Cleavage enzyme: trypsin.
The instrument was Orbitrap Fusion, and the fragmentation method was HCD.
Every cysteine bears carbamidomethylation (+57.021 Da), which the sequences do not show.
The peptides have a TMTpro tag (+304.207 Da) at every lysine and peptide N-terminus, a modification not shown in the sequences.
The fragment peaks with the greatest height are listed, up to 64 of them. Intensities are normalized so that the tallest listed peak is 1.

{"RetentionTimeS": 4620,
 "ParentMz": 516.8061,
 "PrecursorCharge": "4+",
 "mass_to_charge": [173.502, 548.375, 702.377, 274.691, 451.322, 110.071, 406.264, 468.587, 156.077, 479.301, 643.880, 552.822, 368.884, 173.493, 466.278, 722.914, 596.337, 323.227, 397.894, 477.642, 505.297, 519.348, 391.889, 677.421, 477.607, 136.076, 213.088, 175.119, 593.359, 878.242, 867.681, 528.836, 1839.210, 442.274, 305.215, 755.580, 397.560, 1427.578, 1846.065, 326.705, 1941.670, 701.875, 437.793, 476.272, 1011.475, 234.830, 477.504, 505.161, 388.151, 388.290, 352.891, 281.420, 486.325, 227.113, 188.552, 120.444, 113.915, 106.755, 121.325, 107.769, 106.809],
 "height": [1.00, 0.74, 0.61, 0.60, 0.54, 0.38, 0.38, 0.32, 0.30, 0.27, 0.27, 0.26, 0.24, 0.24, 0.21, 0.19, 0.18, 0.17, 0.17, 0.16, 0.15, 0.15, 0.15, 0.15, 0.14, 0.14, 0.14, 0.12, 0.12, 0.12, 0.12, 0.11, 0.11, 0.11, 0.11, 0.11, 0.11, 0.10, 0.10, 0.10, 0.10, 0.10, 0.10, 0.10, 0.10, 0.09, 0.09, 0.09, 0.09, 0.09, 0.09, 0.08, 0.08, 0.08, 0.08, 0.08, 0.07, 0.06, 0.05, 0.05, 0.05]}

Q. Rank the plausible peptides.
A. TLTGTTEVHVNKR
Confidence in the match: confident, 99%

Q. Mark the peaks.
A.
y1+	175.119
y5++	479.301
y6++	528.836
y6+++	352.891
y7++	593.359
y8++	643.880
y10++	722.914
b1+	406.264
b2+	519.348
b4+	677.421
immonium H	110.071
intact tag	305.215